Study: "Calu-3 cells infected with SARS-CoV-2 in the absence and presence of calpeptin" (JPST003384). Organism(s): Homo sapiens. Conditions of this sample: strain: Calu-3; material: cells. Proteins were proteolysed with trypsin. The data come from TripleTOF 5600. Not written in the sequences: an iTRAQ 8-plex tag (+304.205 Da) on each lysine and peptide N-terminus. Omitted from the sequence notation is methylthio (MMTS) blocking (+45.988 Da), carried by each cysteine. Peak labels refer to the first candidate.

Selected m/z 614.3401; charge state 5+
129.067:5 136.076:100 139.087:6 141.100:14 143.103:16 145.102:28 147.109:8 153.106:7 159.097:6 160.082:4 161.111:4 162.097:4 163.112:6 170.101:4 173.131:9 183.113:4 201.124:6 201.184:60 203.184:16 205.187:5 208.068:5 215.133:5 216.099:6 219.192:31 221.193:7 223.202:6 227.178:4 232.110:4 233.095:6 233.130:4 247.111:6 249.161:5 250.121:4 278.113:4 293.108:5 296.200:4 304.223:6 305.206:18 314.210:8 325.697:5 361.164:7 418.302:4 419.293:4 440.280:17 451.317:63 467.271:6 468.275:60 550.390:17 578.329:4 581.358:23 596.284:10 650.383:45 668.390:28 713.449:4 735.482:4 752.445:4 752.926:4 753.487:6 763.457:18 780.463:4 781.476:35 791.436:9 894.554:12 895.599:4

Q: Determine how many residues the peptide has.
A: A total of 18 residues.

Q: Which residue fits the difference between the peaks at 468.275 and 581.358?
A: The gap amounts to 113.083; the matching residue is leucine or isoleucine (L/I) at residue mass 113.084.

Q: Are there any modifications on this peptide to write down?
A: No modifications to list.

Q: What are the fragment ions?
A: y1 +K at 451.317, y2 +V at 550.390, y3 +Y at 713.449, b1 +Y at 468.275, b2 +I at 581.358, b3 +S at 668.390, b4 +L at 781.476, b5 +I at 894.554, b3-18 at 650.383, b4-18 at 763.457, a1 at 440.280, internal-AG at 129.067, internal-IS-18 at 183.113, internal-IS at 201.124, internal-TN at 216.099, internal-NY at 278.113, internal-ISL at 314.210, immonium Y at 136.076

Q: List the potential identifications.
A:
1. YISLIYTNYEAGKDDYVK: almost certain

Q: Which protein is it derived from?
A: Glutathione S-transferase P (GSTP1, P09211), residues 104 to 121.

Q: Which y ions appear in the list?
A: y1, y2 and y3.

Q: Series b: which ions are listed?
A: b1, b2, b3, b4 and b5.

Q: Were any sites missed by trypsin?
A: Cleavage did not occur after K13; the total is 1.